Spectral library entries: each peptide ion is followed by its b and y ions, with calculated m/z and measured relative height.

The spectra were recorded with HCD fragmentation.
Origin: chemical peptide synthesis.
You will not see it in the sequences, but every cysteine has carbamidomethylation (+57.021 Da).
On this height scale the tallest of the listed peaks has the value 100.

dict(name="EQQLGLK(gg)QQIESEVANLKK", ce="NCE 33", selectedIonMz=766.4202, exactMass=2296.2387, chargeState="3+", peak_list=[(147.113,10,"y1"),(258.108,34,"b2"),(275.208,26,"y2"),(386.167,30,"b3"),(388.292,14,"y3"),(444.761,5,"y8²⁺"),(499.251,26,"b4"),(502.335,19,"y4"),(509.282,5,"y9²⁺"),(556.273,6,"b5"),(573.372,36,"y5"),(669.357,22,"b6"),(672.440,39,"y6"),(693.883,4,"y12²⁺"),(801.483,19,"y7"),(814.952,33,"y13²⁺"),(871.494,18,"y14²⁺"),(888.515,72,"y8"),(900.005,42,"y15²⁺"),(911.495,8,"b7"),(956.547,30,"y16²⁺"),(1017.557,100,"y9"),(1020.576,8,"y17²⁺"),(1039.553,6,"b8"),(1130.642,42,"y10"),(1258.700,22,"y11"),(1386.759,20,"y12")])

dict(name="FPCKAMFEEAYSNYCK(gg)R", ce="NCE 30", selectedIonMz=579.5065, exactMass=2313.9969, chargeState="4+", peak_list=[(175.119,25,"y1"),(245.128,8,"b2"),(368.169,3,"b6²⁺"),(370.679,18,"y4²⁺"),(417.257,25,"y2"),(427.701,15,"y5²⁺"),(441.704,5,"b7²⁺"),(471.217,7,"y6²⁺"),(506.225,21,"b8²⁺"),(552.748,9,"y7²⁺"),(570.746,23,"b9²⁺"),(571.245,16,"y12³⁺"),(577.287,100,"y3"),(588.267,13,"y8²⁺"),(604.291,9,"b5"),(606.265,37,"b10²⁺"),(652.788,5,"y9²⁺"),(717.309,5,"y10²⁺"),(723.317,10,"y16³⁺"),(731.312,6,"b12²⁺"),(735.332,21,"b6"),(740.351,52,"y4"),(790.844,5,"y11²⁺"),(854.394,31,"y5"),(882.400,9,"b7"),(941.426,34,"y6"),(1011.443,8,"b8"),(1104.489,8,"y7"),(1211.522,10,"b10")])

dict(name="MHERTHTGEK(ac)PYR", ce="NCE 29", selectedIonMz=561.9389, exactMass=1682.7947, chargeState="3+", peak_list=[(175.119,6,"y1"),(269.107,30,"b2"),(338.182,2,"y2"),(367.695,2,"y5²⁺"),(396.682,16,"b6²⁺"),(398.149,7,"b3"),(435.235,19,"y3"),(446.730,10,"y7²⁺"),(447.206,15,"b7²⁺"),(475.717,6,"b8²⁺"),(540.238,9,"b9²⁺"),(605.341,13,"y4"),(625.291,14,"b10²⁺"),(643.834,14,"y10²⁺"),(708.355,100,"y11²⁺"),(734.383,7,"y5"),(776.884,44,"y12²⁺"),(791.405,32,"y6"),(792.357,14,"b6"),(892.452,20,"y7")])

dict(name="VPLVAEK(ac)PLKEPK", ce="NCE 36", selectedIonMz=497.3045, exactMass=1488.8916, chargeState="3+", peak_list=[(147.113,14,"y1"),(197.128,19,"b2"),(244.166,89,"y2"),(310.213,31,"b3"),(356.224,8,"y6²⁺"),(373.208,8,"y3"),(409.281,2,"b4"),(441.276,18,"y7²⁺"),(480.318,1,"b5"),(501.303,14,"y4"),(505.798,12,"y8²⁺"),(541.316,51,"y9²⁺"),(590.850,48,"y10²⁺"),(609.361,4,"b6"),(614.387,6,"y5"),(647.392,22,"y11²⁺"),(695.919,6,"y12²⁺"),(711.440,100,"y6"),(881.545,19,"y7"),(1010.588,16,"y8"),(1081.625,33,"y9"),(1180.694,8,"y10")])

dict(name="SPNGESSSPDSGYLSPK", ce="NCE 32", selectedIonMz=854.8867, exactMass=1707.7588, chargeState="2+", peak_list=[(147.113,10,"y1"),(185.092,28,"b2"),(244.166,70,"y2"),(299.135,7,"b3"),(331.198,51,"y3"),(356.156,24,"b4"),(444.282,13,"y4"),(482.243,3,"y9²⁺"),(485.199,33,"b5"),(572.231,11,"b6"),(607.345,7,"y5"),(659.263,7,"b7"),(664.366,11,"y6"),(746.295,6,"b8"),(751.398,35,"y7"),(811.371,20,"y16²⁺"),(866.425,6,"y8"),(958.375,4,"b10"),(963.478,100,"y9"),(1050.510,44,"y10"),(1102.428,4,"b12"),(1137.542,47,"y11"),(1224.574,78,"y12"),(1265.492,4,"b13"),(1353.617,14,"y13"),(1378.576,3,"b14"),(1410.638,38,"y14"),(1524.681,21,"y15")])

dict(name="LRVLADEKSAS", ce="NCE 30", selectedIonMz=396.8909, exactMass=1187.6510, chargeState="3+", peak_list=[(106.050,35,"y1"),(177.087,3,"y2"),(185.134,4,"b3²⁺"),(241.676,3,"b4²⁺"),(264.119,2,"y3"),(270.192,45,"b2"),(277.195,3,"b5²⁺"),(318.645,2,"y6²⁺"),(334.708,2,"b6²⁺"),(369.261,78,"b3"),(392.214,31,"y4"),(463.277,1,"b8²⁺"),(482.345,100,"b4"),(506.793,7,"b9²⁺"),(521.257,24,"y5"),(538.291,2,"y10²⁺"),(542.311,7,"b10²⁺"),(553.382,27,"b5"),(636.284,28,"y6"),(668.409,22,"b6"),(707.321,9,"y7"),(797.452,7,"b7"),(925.547,1,"b8")])

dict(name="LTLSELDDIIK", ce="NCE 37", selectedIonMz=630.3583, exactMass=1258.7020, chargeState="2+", peak_list=[(147.113,33,"y1"),(215.139,100,"b2"),(260.197,46,"y2"),(302.171,8,"y5²⁺"),(373.281,29,"y3"),(415.255,6,"b4"),(488.308,37,"y4"),(544.298,2,"b5"),(603.335,27,"y5"),(716.419,33,"y6"),(845.461,23,"y7"),(932.494,79,"y8"),(1045.578,33,"y9"),(1146.625,12,"y10")])

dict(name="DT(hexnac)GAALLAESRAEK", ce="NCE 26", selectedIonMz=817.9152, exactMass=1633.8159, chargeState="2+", peak_list=[(147.113,29,"y1"),(276.155,7,"y2"),(347.193,7,"y3"),(503.294,5,"y4"),(544.309,8,"y10²⁺"),(590.326,42,"y5"),(608.338,31,"y12²⁺"),(719.368,37,"y6"),(760.402,55,"y13²⁺"),(790.405,100,"y7"),(903.489,79,"y8"),(1016.573,41,"y9"),(1087.611,33,"y10"),(1215.669,16,"y12"),(1488.718,15,"b13")])